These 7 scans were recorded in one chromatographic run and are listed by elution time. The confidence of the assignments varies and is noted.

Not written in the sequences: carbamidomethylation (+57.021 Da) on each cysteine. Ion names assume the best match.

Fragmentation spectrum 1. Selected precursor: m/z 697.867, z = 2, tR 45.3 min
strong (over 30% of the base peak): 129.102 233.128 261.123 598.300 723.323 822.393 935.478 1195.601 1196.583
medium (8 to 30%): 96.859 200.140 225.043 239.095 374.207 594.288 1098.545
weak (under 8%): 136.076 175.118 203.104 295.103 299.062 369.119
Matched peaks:
136.08 → Y immonium
175.12 → y1
200.14 → b2
233.13 → internal-PY-CO
261.12 → internal-PY
374.21 → internal-PYL
594.29 → y6
598.30 → y11++
723.32 → y7
822.39 → y8
935.48 → y9
1098.55 → y10
1195.60 → y11
Possible sequences: {"AKPYLVESTSGSR": 0.99}
Order not fixed by the main ion series: A1-K2, S8-S12

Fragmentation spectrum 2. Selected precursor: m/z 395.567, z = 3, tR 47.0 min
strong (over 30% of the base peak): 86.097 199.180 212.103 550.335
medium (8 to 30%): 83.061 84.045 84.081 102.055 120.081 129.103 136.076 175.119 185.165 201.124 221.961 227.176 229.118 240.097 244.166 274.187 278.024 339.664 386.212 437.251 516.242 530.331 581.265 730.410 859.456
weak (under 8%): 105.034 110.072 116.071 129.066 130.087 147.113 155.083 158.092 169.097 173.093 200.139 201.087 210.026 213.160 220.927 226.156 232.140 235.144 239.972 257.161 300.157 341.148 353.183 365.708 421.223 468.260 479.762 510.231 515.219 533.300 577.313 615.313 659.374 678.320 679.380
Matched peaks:
84.05 → E-H2O immonium
84.08 → K-NH3 immonium
86.10 → L/I immonium
102.06 → E immonium
129.10 → y1-H2O
130.09 → y1-NH3
147.11 → y1
199.18 → a2
226.16 → y2-H2O
227.18 → b2
244.17 → y2
300.16 → internal-VEA
365.71 → y7++
421.22 → y8-H2O++
479.76 → y9++
530.33 → y5
659.37 → y6
730.41 → y7
859.46 → y8
Possible sequences: {"LLVEAESAKPK": 0.99}
Order not fixed by the main ion series: S7-K9

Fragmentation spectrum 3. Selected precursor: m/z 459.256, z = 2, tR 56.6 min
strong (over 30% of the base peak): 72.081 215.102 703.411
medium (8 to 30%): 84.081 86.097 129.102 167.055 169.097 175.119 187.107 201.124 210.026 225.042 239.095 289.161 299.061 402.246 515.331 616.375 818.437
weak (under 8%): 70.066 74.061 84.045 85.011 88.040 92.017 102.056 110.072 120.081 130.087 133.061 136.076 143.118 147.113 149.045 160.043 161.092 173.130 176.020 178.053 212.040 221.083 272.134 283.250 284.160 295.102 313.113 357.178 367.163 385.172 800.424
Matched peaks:
72.08 → V immonium
74.06 → T immonium
86.10 → L/I immonium
88.04 → D immonium
175.12 → y1
187.11 → a2
215.10 → b2
272.13 → y2-NH3
289.16 → y2
385.17 → b4-H2O
402.25 → y3
515.33 → y4
616.38 → y5
703.41 → y6
800.42 → y7-H2O
818.44 → y7
Possible sequences: {"VDSTILNR": 0.99}
Order not fixed by the main ion series: none

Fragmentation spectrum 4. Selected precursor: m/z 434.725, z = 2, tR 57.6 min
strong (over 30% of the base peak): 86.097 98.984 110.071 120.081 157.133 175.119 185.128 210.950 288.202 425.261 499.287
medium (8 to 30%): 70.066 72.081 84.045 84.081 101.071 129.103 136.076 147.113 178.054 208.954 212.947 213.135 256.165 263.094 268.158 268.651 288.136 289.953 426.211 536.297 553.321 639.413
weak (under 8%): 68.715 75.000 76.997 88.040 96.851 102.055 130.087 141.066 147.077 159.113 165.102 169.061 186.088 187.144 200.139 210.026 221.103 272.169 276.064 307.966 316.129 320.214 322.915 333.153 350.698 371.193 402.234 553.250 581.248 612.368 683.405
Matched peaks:
84.05 → a1
86.10 → L/I immonium
101.07 → Q immonium
110.07 → H immonium
120.08 → F immonium
141.07 → a2
169.06 → b2
175.12 → y1
268.65 → y4-NH3++
288.14 → a3
288.20 → y2
316.13 → b3
333.15 → internal-GFQ
350.70 → y5++
425.26 → y3
426.21 → p-NH3++
536.30 → y4-NH3
553.25 → a5
553.32 → y4
581.25 → b5
Possible sequences: {"[Gln->pyro-Glu]-QGFQHLR": 0.98}
Order not fixed by the main ion series: Q1-G2
Probable second peptide in the scan: LAALPPSAK (2+), giving y1 147.11, b2 185.13, b3 256.17, y4 402.23, y5 499.29, y6 612.37, y7 683.41

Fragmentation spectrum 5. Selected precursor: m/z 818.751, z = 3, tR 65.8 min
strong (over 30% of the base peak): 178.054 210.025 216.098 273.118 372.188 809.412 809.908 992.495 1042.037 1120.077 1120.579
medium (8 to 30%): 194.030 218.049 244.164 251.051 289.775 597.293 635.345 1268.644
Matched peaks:
216.10 → b2
244.16 → y2
273.12 → b3
372.19 → b4
597.29 → b7-H2O
992.50 → y18++
1042.04 → y19++
1120.08 → y21++
1120.58 → y21++ 13C
Possible sequences: {"SQGVVGSQQHDNVGLFDKKDAPK": 0.60}

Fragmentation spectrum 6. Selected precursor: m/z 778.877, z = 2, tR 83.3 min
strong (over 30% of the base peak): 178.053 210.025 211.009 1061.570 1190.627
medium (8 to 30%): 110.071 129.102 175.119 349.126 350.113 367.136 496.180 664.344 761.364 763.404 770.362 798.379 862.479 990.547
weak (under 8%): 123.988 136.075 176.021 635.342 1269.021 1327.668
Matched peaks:
110.07 → H immonium
175.12 → y1
349.13 → b3-H2O
350.11 → b3-NH3
367.14 → b3
496.18 → b4
635.34 → y5
664.34 → y11++
763.40 → y6
770.36 → p-NH3++
862.48 → y7
990.55 → y8
1061.57 → y9
1190.63 → y10
1327.67 → y11
Possible sequences: {"DNHEAQVQFALER": 0.99}
Order not fixed by the main ion series: D1-N2, F9-E12

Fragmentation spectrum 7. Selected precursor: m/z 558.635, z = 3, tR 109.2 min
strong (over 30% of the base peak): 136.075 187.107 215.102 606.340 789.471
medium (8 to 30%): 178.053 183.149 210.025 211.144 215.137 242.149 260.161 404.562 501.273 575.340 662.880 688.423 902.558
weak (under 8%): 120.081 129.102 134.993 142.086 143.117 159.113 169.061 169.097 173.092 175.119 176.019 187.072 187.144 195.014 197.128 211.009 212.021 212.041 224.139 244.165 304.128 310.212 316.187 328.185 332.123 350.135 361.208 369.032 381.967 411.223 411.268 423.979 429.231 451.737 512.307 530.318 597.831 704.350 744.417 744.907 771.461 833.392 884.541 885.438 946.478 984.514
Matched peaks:
136.08 → Y immonium
169.06 → b2-H2O
175.12 → y1
187.07 → b2
310.21 → internal-PLV
332.12 → b3-H2O
350.14 → b3
451.74 → y7++
501.27 → y8++
597.83 → y10-NH3++
606.34 → y10++
662.88 → y11++
744.42 → y12++
885.44 → y7-NH3
984.51 → y8-NH3
Possible sequences: {"EGYLPLVAEEERIR": 0.90}
Order not fixed by the main ion series: E1-G2, P5-L6, A8-I13

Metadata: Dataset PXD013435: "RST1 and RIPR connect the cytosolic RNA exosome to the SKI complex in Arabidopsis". This one is from Arabidopsis thaliana. Flower buds lysed in Tris/NaCl/Triton buffer; anti-GFP (or anti-HA control) magnetic microbead IP on MACS columns; on-bead elution, trypsin digestion; nanoLC-MS/MS on EASY-nLC 1000 with Q Exactive Plus. Proteolytic enzyme: trypsin.